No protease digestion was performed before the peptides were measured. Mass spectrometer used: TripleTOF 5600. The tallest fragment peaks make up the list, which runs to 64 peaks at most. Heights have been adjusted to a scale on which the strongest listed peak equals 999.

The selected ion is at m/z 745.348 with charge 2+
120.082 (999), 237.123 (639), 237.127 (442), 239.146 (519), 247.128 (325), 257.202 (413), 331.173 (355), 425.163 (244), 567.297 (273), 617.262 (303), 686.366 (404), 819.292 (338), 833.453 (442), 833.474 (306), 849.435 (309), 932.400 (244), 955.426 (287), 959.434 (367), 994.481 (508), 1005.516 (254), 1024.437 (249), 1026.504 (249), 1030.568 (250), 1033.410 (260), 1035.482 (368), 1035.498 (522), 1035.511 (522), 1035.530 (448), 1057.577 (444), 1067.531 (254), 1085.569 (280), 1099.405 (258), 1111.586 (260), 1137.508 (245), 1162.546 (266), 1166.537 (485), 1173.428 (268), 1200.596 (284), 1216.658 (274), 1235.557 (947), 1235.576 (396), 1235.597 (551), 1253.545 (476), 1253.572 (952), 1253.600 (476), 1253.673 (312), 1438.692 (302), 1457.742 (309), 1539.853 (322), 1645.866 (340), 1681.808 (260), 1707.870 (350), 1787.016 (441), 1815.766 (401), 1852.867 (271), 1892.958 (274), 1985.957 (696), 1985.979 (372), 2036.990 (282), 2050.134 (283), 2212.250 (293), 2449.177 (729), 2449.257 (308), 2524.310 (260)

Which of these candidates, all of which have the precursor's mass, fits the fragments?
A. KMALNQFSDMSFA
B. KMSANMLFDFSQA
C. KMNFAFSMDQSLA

Candidate A.

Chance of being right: 0.99
Identified fragments:
ion	m/z
y2 +FA	237.123
y8	932.400
b3 +KMA	331.173
b6 +LNQ	686.366
b7 +F	833.453
b9 +SD	1035.498
b10 +M	1166.537
b11 +S	1253.572
b11-H2O	1235.557
imm F	120.082